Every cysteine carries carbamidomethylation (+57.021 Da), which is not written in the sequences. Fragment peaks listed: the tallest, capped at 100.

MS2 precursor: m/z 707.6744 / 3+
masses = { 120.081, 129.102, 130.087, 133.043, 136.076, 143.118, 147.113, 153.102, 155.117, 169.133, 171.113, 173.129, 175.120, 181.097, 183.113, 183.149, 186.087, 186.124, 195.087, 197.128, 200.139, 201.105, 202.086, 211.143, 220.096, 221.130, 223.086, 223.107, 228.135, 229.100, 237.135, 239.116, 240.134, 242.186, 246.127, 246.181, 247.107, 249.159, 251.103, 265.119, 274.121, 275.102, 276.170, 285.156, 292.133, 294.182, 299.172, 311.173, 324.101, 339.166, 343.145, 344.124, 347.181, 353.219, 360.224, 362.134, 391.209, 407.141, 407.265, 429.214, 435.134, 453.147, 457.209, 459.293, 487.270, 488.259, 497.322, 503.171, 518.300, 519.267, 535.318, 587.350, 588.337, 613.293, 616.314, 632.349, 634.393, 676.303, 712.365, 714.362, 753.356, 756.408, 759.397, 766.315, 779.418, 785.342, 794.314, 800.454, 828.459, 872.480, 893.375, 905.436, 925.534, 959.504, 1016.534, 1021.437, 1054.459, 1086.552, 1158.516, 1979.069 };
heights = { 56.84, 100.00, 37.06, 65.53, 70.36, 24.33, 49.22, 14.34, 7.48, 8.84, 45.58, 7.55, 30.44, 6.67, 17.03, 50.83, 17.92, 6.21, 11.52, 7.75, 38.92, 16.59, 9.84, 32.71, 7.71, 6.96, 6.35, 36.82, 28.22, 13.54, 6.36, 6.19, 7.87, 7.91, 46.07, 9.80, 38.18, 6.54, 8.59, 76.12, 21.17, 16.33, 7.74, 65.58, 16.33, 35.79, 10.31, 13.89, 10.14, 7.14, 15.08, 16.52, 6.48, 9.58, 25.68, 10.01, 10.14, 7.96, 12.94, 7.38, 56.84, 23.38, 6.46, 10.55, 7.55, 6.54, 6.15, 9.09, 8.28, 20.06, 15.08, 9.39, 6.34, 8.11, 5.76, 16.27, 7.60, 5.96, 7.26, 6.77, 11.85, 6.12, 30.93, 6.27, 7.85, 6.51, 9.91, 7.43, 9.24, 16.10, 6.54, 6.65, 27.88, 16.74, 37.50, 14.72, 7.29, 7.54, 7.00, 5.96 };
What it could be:
1. EYCIKPMNCPGHVQIFK (99%)
Mods: only the fixed ones
Calculated mass: 2120.0006 Da
Precursor mass error: +0.4 ppm
From protein: Threonine--tRNA ligase (thrS, B4ETK6)
Taxon: Proteus mirabilis
Measured neutral mass: 2120.001 Da
Peak labels: 129.102 = y_1-H2O; 265.119 = a_2; 136.076 = Y immonium; 133.043 = C(cam) immonium; 120.081 = F immonium; 435.134 = b_3-H2O; 147.113 = y_1; 130.087 = y_1-NH3; 294.182 = y_2; 925.534 = y_8; 453.147 = b_3; 519.267 = PGHVQ internal; 275.102 = b_2-H2O; 632.349 = PGHVQI internal; 343.145 = PMN internal; 535.318 = y_4; 407.265 = y_3; 391.209 = PGHV internal; 828.459 = y_7; 518.300 = y_4-NH3; 276.170 = y_2-H2O; 634.393 = y_5; 714.362 = y_12^2; 785.342 = b_13-NH3^2; 676.303 = b_5-H2O
Likely co-fragmented peptide: VANLGSLGDQVNVK/2 at m/z 707.39, with 171.113 = b_2; 246.181 = y_2; 285.156 = b_3; 360.224 = y_3; 459.293 = y_4; 587.350 = y_5; 759.397 = y_7; 872.480 = y_8; 1016.534 = y_10

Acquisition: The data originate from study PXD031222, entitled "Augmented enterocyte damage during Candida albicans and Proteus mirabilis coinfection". Species in the dataset: Candida albicans and Proteus mirabilis HI4320. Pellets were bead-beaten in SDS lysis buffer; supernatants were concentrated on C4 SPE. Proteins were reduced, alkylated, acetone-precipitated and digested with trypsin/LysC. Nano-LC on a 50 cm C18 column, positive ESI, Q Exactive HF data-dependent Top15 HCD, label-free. Recorded for this sample: strain: HI4320; medium: KBM cell culture medium; treatment: none (unconditioned medium); time: 5 h. Protease: trypsin. The instrument was Q Exactive HF.